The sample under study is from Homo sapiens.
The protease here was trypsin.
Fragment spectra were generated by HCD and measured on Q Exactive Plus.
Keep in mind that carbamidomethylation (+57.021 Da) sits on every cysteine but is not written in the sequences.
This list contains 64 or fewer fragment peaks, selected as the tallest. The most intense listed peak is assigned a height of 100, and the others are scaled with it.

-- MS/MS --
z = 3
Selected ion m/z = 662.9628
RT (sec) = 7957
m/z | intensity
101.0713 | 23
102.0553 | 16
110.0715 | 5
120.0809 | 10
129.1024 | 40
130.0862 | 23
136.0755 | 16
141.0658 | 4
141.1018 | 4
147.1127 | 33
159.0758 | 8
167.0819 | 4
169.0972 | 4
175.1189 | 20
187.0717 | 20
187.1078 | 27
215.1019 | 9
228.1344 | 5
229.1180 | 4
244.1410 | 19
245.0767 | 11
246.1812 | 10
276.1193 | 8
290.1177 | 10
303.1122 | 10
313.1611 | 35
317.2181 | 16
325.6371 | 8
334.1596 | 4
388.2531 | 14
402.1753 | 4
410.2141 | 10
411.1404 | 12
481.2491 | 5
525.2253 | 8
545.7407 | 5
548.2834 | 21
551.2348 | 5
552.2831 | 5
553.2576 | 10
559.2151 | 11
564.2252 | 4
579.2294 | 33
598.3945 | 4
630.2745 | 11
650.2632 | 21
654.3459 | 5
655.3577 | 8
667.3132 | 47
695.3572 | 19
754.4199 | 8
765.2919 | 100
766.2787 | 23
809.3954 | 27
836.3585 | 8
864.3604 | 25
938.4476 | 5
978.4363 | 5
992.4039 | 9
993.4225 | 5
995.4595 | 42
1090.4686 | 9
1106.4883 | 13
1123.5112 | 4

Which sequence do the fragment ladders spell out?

Since the precursor at m/z 662.9628 has charge 3+, its neutral mass is 1985.867 Da.

y series, C-terminal end first, starting from the mass of water plus a proton (19.018):
y1 147.1127: +128.0949 = K
y2 246.1812: +99.0685 = V
y3 317.2181: +71.0369 = A
y4 388.2531: +71.0350 = A
y5 548.2834: +160.0303 = C(+57.02)
y6 695.3572: +147.0738 = F
y7 809.3954: +114.0382 = N
y8 938.4476: +129.0522 = E
y9 995.4595: +57.0119 = G
y10 1123.5112: +128.0517 = Q
Difference between MH+ and the last y ion: 863.36 = an unresolved gap

b ions read from the N-terminal end; the starting point is a proton (1.007):
b2 244.1410: +243.1337 = a gap that may be D + K, or R + S (this step gives no order)
b3 411.1404: +166.9994 = S(+79.97)
b5 579.2294: +168.0890 = a gap that may be A + P (this step gives no order)
b6 650.2632: +71.0338 = A
b7 765.2919: +115.0287 = D
b8 864.3604: +99.0685 = V
b9 992.4039: +128.0435 = Q

Result: [gap 243.1337]S(+79.97)[gap 168.0890]ADVQGENFCAAVK, incomplete where a mass is shown.

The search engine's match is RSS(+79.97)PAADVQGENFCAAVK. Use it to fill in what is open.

The gap of 243.1337 is RS, calculated 243.133.
The gap of 168.0890 is PA, calculated 168.090.
Total: 1985.867 Da calculated, 1985.867 Da from the precursor.

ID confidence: good
Not ruled out: RS(+79.97)SPAADVQGENFCAAVK [speculative]
What each peak is (top candidate): 101.0713 imm(Q); 102.0553 imm(E); 120.0809 imm(F); 129.1024 y1-H2O; 130.0862 y1-NH3; 141.1018 internal PA-CO; 147.1127 y1; 159.0758 internal AD-CO; 169.0972 internal PA; 187.0717 internal AD; 187.1078 internal DV-CO; 215.1019 internal DV; 228.1344 internal VQ; 244.1410 b2; 246.1812 y2; 290.1177 b5^2; 303.1122 internal CAA; 313.1611 b3-H3PO4; 317.2181 y3; 325.6371 b6^2; 334.1596 b7-H3PO4^2; 388.2531 y4; 410.2141 b4-H3PO4; 411.1404 b3; 481.2491 b5-H3PO4; 525.2253 b10^2; 548.2834 y5; 551.2348 a5; 552.2831 b6-H3PO4; 553.2576 y10-H2O^2; 579.2294 b5; 650.2632 b6; 667.3132 b7-H3PO4; 695.3572 y6; 765.2919 b7; 809.3954 y7; 864.3604 b8; 938.4476 y8; 978.4363 y9-NH3; 992.4039 b9; 995.4595 y9; 1106.4883 y10-NH3; 1123.5112 y10